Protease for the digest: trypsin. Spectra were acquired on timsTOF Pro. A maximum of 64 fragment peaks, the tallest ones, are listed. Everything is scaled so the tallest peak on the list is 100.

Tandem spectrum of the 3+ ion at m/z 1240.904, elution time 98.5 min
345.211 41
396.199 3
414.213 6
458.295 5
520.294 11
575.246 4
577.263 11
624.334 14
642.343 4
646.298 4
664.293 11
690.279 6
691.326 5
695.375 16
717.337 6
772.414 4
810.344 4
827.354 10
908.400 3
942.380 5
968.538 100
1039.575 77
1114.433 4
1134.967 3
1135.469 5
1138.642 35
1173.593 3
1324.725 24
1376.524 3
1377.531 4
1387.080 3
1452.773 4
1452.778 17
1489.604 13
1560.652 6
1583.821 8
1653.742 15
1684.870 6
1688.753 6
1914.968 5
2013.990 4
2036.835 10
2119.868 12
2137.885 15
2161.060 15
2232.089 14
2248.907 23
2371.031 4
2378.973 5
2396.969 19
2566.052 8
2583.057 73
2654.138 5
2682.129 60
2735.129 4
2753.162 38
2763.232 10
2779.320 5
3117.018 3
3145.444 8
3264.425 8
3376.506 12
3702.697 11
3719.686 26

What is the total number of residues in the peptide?
Residue count: 33.

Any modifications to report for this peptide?
Nope.

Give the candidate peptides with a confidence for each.
  GIDQYSYDGDDFLAFDDVTMQWVAPVDQALPTK | 0.99

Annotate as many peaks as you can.
345.211 -> y_3, 414.213 -> internal QWV, 458.295 -> y_4, 520.294 -> y_10^2+, 577.263 -> b_5, 624.334 -> internal PVDQAL, 664.293 -> b_6, 772.414 -> y_7, 827.354 -> b_7, 942.380 -> b_8, 968.538 -> y_9, 1039.575 -> y_10, 1114.433 -> b_10, 1138.642 -> y_11, 1324.725 -> y_12, 1376.524 -> b_12, 1377.531 -> b_12 isotope, 1452.778 -> y_13, 1489.604 -> b_13, 1560.652 -> b_14, 1583.821 -> y_14, 1684.870 -> y_15, 2013.990 -> y_18, 2036.835 -> b_18, 2119.868 -> b_19-H2O, 2137.885 -> b_19, 2161.060 -> y_19, 2232.089 -> y_20, 2378.973 -> b_21-H2O, 2396.969 -> b_21, 2566.052 -> b_22-NH3, 2583.057 -> b_22, 2654.138 -> a_23, 2682.129 -> b_23, 2735.129 -> b_24-H2O, 2753.162 -> b_24, 2779.320 -> y_25, 3376.506 -> b_30

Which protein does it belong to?
Class I histocompatibility antigen, F10 alpha chain isoform X1 (LOC106588377, A0A1S3PZX3, Salmo salar), residues 141 to 173 (other genes whose proteins hold it: 5).